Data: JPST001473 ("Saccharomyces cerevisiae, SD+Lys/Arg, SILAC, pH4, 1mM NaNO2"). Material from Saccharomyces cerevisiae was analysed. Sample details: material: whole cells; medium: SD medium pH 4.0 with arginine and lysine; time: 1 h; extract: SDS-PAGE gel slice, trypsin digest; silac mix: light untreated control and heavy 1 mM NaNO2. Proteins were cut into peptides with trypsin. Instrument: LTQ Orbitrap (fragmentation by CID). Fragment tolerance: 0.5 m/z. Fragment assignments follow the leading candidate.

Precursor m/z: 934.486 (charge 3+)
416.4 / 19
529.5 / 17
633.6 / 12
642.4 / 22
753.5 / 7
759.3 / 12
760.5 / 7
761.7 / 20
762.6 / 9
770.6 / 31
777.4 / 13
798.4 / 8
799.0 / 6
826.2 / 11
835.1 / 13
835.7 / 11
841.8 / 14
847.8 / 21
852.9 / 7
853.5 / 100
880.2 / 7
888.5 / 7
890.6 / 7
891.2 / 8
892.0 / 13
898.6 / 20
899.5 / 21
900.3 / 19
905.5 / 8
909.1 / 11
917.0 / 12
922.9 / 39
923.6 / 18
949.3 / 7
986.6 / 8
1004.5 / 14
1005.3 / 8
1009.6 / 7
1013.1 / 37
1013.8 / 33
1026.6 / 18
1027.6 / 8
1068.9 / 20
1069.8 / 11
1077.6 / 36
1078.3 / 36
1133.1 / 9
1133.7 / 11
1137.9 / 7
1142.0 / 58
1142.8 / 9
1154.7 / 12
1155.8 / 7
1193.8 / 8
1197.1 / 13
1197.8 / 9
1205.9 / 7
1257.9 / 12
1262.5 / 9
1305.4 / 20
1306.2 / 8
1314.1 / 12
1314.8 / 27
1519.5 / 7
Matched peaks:
y(20)+++ 853.5
y(18)++ 1142.0
y(16)++ 1013.1
y(17)++ 1077.6
y(6)+ or y(12)++ 770.6
y(5)+ 642.4
y(14)++ 899.5
b(21)-H2O++ 1305.4
y(18)+++ or y(12)-H2O++ 761.7
y(7)+ 898.6
y(3)+ 416.4
y(8)+ 1026.6
y(4)+ 529.5
b(8)+ 1004.5
y(13)++ 835.1
b(6)+ 777.4
b(6)-H2O+ 759.3
b(20)++ 1257.9
y(9)+ 1154.7
b(21)++ 1314.1
b(9)+ 1133.7
y(13)-H2O++ 826.2
b(10)+ 1262.5
y(8)+ isotope 1027.6
b(19)++ 1193.8
b(8)-H2O+ 986.6
b(7)+ 905.5
y(15)++ 949.3
y(9)-NH3+ 1137.9
y(9)+ isotope 1155.8
y(8)-NH3+ 1009.6
y(14)-H2O++ 890.6
y(6)-NH3+ 753.5
y(19)++ 1205.9
Hits:
1. (ac)-SDFQKEKVEEQEQQQQQIIKIR - good
2. SDFQK(ac)EKVEEQEQQQQQIIKIR - speculative
Monoisotopic mass: 2800.4355 Da
Share of listed intensity explained: 59%
Protein: Small ribosomal subunit protein uS10 (RPS20, P38701)
Organism: Saccharomyces cerevisiae
Precursor neutral mass: 2800.436 Da